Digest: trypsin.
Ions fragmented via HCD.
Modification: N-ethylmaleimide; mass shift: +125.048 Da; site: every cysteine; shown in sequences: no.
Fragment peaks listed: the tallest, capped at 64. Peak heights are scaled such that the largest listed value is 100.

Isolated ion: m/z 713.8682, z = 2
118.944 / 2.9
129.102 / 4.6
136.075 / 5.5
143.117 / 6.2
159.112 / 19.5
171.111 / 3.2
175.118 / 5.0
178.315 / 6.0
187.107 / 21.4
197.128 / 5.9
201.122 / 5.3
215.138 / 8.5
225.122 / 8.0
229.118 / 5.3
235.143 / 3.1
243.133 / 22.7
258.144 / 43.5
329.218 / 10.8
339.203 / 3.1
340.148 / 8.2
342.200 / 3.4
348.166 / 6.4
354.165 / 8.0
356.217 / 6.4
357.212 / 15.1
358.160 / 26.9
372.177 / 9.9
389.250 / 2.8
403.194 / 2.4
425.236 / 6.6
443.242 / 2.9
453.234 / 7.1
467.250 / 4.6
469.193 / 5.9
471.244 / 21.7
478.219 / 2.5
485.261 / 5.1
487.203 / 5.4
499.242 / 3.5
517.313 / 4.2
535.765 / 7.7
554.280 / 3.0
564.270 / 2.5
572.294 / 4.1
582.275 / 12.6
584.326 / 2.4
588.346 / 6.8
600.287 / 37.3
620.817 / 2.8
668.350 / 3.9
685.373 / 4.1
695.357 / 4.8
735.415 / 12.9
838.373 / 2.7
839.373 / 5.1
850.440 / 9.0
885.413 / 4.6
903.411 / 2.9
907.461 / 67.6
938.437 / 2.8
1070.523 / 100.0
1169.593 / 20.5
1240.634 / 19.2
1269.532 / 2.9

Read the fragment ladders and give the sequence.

Precursor m/z 713.8682, charge 2+, neutral mass 1425.722 Da.

The y series is read from the C-terminus and starts from water plus a proton (19.018):
y1 175.118: +156.100 = R
y3 389.250: +214.132 = a gap that could be L/I + T
y4 517.313: +128.063 = Q
y5 588.346: +71.033 = A
y6 735.415: +147.069 = F
y7 850.440: +115.025 = D
y8 907.461: +57.021 = G
y9 1070.523: +163.062 = Y
y10 1169.593: +99.070 = V
y11 1240.634: +71.041 = A
Delta (MH+ - last y): 186.10 = a gap that could be W, or S + V

The b series is read from the N-terminus and starts from a proton (1.007):
b2 187.107: +186.100 = a gap that could be S + V
b3 258.144: +71.037 = A
b4 357.212: +99.068 = V

The steps fix (186.100 Da)AVYGDFAQ(214.132 Da)R, where a mass stands for residues that they leave open.

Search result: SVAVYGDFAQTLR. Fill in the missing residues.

186.100 Da is SV, whose residues add up to 186.100.
214.132 Da is TL, whose residues add up to 214.132.
The whole peptide comes to 1425.725 Da, against 1425.722 measured.

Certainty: 0.99
Annotated peaks: y1 (175.118), y3 (389.250), y4 (517.313), y5 (588.346), y6 (735.415), y7 (850.440), y8 (907.461), y9 (1070.523), y9(2+) (535.765), y10 (1169.593), y11 (1240.634), y11(2+) (620.817), b2 (187.107), b3 (258.144), b4 (357.212), b4-H2O (339.203), a2 (159.112), a4 (329.218), internal VA-CO (143.117), internal VA (171.111), internal TL-H2O (197.128), internal TL (215.138), imm Y (136.075)